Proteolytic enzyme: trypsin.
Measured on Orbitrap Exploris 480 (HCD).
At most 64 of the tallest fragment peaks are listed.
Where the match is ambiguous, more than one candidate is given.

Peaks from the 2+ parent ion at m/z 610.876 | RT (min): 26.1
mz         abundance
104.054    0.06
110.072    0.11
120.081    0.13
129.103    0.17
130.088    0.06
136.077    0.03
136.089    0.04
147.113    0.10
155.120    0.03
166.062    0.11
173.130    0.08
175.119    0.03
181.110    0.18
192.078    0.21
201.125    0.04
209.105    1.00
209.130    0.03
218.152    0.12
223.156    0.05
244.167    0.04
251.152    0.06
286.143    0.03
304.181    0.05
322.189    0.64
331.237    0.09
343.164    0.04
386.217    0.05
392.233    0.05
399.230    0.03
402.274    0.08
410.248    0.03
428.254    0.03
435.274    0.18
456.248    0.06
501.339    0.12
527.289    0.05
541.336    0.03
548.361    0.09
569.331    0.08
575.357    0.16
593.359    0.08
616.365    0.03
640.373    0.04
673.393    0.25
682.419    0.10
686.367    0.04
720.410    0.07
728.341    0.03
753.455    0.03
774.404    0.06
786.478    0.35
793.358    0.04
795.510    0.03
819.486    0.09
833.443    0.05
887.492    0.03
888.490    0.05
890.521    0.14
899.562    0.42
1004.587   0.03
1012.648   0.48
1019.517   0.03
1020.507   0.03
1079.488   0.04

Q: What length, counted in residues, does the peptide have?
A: Residues: 12.

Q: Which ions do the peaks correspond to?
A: 110.072 [immonium H]; 129.103 [y1-H2O]; 130.088 [y1-NH3]; 147.113 [y1]; 181.110 [a2]; 201.125 [y2-NH3]; 209.105 [b2]; 218.152 [y2]; 223.156 [int. HL-CO]; 251.152 [int. HL]; 286.143 [int. LGD]; 304.181 [b3-H2O]; 322.189 [b3]; 331.237 [y3]; 343.164 [int. GDVA]; 399.230 [int. LLGD]; 402.274 [y4]; 410.248 [b8^2]; 435.274 [b4]; 501.339 [y5]; 548.361 [b5]; 575.357 [y11^2]; 616.365 [y6]; 673.393 [y7]; 720.410 [b7]; 786.478 [y8]; 819.486 [b8]; 890.521 [b9]; 899.562 [y9]; 1012.648 [y10]

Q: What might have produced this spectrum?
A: AHLLLGDVALAK
Posterior probability: 0.99

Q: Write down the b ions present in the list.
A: b2, b3, b4, b5, b7, b8 and b9.